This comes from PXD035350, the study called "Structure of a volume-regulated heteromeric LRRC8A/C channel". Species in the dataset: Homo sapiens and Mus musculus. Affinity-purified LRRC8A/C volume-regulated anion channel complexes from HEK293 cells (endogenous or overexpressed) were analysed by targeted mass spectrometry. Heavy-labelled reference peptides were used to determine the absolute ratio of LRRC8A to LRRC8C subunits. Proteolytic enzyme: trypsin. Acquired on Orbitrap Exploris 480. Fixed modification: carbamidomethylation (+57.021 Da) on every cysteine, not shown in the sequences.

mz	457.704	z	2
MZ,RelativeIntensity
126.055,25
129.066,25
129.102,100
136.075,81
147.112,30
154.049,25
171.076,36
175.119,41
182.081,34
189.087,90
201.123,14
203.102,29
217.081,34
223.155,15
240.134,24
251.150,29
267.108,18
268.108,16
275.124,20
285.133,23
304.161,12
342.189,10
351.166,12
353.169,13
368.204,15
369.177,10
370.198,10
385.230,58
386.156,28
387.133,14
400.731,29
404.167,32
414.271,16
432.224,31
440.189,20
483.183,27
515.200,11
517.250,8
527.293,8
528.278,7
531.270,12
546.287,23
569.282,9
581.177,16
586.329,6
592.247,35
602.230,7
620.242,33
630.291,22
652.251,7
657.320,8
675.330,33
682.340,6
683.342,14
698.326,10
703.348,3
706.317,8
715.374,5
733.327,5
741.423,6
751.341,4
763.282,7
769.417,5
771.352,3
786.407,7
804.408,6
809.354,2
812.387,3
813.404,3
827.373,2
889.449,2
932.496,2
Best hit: SEEHHLY [confident]
Elemental formula: C40H55N11O14
Explained intensity: 34%
Measured neutral mass: 913.393 Da
Peptide ends: one end was not made by the enzyme
Peaks accounted for: 136.075 imm Y | 182.081 y1 | 189.087 a2 | 217.081 b2 | 386.156 internal EHH-H2O | 404.167 internal EHH | 432.224 y3 | 483.183 b4 | 517.250 internal EHHL | 569.282 y4 | 592.247 a5 | 602.230 b5-H2O | 620.242 b5 | 698.326 y5 | 733.327 b6 | 809.354 y6-H2O | 827.373 y6